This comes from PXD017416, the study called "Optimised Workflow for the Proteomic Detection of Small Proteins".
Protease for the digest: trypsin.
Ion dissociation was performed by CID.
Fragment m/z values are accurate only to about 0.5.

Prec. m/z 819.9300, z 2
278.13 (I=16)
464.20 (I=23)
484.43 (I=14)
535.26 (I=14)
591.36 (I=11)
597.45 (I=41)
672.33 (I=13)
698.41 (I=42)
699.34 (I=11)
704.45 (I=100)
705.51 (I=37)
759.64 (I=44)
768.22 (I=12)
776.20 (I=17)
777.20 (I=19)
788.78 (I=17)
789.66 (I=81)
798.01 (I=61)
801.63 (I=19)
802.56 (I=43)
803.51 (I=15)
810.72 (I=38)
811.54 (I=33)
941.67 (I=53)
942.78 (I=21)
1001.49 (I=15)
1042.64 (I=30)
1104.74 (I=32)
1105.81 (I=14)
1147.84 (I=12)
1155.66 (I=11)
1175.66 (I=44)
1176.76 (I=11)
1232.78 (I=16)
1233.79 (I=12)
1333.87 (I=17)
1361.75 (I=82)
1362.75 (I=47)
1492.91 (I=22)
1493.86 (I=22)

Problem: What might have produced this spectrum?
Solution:
1. RTILIGGTEYAGEMK: 99%

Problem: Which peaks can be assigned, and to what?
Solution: 278.13 (y2); 464.20 (y4); 484.43 (b4); 535.26 (y5); 597.45 (b5); 698.41 (y6); 699.34 (y6 M+1); 810.72 (prec-H2O++); 941.67 (b9); 942.78 (b9 M+1); 1042.64 (y10); 1104.74 (b10); 1105.81 (b10 M+1); 1155.66 (y11); 1175.66 (b11); 1176.76 (b11 M+1); 1232.78 (b12); 1233.79 (b12 M+1); 1361.75 (b13); 1362.75 (b13 M+1); 1492.91 (b14); 1493.86 (b14 M+1)

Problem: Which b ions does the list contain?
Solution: b4, b5, b9, b10, b11, b12, b13 and b14.